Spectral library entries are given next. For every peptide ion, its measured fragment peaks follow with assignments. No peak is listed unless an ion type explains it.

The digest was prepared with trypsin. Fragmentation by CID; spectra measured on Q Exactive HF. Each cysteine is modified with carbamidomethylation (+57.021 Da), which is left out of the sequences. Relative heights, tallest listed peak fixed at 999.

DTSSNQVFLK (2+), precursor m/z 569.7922
84.0814	632	Imm-K-17
86.0971	664	Imm-L/I
88.0398	155	a1
129.1025	691	y1-18
130.0865	496	y1-17
147.1128	998	y1
189.0871	999	a2
199.0712	697	b2-18
217.0821	639	b2
260.1966	166	y2
286.1037	176	b3-18
407.2658	639	y3
417.1737	195	SSNQ internal
429.2097	166	SNQV internal
506.3344	197	y4
922.4995	446	y8
Chance of being right: 99%